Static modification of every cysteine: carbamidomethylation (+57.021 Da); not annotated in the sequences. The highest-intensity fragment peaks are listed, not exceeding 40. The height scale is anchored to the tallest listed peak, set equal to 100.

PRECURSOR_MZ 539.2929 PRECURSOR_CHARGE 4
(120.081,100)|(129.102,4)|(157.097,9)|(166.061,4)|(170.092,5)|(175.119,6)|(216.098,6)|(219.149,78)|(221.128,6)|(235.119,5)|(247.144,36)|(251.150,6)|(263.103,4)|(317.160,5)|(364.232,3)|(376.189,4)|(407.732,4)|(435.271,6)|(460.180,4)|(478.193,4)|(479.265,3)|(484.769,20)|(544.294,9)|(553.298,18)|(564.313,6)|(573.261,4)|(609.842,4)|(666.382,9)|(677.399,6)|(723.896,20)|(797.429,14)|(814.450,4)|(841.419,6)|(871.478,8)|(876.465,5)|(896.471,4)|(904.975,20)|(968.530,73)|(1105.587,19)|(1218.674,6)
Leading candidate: VFVGGTFDIIHPGHIEFLR
ID confidence: confident
Alternative assignments: none
Chemical formula: C103H152N26O25
Precursor error: +0.1 ppm
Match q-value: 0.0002
Neutral mass: 2153.142 Da
Order taken from the database: V1-F2, G5-T6, F17-L18
Fragment matches:
120.081 imm. F
219.149 a2
968.530 y8
247.144 b2
723.896 y12²⁺
904.975 y16²⁺
484.769 y8²⁺
1105.587 y9
553.298 y9²⁺
797.429 y13²⁺
157.097 int(VG)
544.294 y9-H2O²⁺
666.382 y11²⁺
871.478 y7
251.150 int(IH)
175.119 y1
435.271 y3
216.098 int(GGT)
677.399 y5
564.313 y4
1218.674 y10
876.465 y15²⁺
235.119 int(HP)
609.842 y10²⁺
407.732 y6²⁺
814.450 y6
129.102 int(VG-CO)
263.103 int(FD)
376.189 int(FDI)
364.232 int(IIH)

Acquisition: Sample details: organism: Metallosphaera javensis and Candidatus Micrarchaeota ARM-1; material: whole cells; treatment: co-culture with symbiont ARM-1. Digestion enzyme: trypsin. Spectra from Orbitrap Exploris 480, fragmentation method HCD.